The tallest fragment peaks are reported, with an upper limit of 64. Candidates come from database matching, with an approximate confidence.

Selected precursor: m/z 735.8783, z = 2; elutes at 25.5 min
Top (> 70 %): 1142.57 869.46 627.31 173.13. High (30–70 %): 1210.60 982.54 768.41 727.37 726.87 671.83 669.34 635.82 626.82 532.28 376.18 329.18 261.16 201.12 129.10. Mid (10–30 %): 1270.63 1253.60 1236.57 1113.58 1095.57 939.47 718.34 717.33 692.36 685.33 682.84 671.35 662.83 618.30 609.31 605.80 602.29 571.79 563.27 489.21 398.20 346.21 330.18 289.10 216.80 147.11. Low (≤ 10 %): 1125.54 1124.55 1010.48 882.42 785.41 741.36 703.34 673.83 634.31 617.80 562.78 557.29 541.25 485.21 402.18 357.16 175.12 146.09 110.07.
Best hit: SIQC(cam)LTVHRN(deam)GGK
Est. probability: 0.99
Other candidates: none in contention
Chemical formula: C60H103N21O20S | Calculated mass: 1469.7409 Da | Error: +0.8 ppm | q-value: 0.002 | Protein: WD repeat-containing protein 1 (Wdr1, O88342) | Position in protein: 322-334 | Protein's organism: Mus musculus | Residues whose order the peaks leave open: none
Annotated peaks: 147.11 y1 | 261.16 y3 | 376.18 y4 | 532.28 y5 | 669.34 y6 | 768.41 y7 | 869.46 y8 | 982.54 y9 | 1142.57 y10 | 571.79 y10++ | 1270.63 y11 | 635.82 y11++ | 692.36 y12++ | 201.12 b2 | 329.18 b3 | 489.21 b4 | 703.34 b6 | 939.47 b8 | 1095.57 b9 | 1210.60 b10 | 605.80 b10++ | 634.31 b11++ | 662.83 b12++ | 129.10 y1-H2O | 1124.55 y10-H2O | 1125.54 y10-NH3 | 1253.60 y11-NH3 | 626.82 y11-H2O++ | 627.31 y11-NH3++ | 685.33 b6-H2O | 173.13 a2 | 726.87 prec-H2O++ | 727.37 prec-NH3++ | 289.10 internal-QC(cam) | 402.18 internal-IQC(cam) | 110.07 H immonium

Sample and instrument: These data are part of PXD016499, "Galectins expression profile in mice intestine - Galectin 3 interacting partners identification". The sample comes from Mus musculus. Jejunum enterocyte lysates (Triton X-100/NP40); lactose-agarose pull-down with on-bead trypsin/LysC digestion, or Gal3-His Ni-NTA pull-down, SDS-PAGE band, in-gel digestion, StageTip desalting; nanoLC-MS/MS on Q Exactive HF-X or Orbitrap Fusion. Experimental condition: strain: C57BL/6; material: jejunum enterocytes. Digestion of the proteins employed trypsin. How were the ions fragmented? By HCD.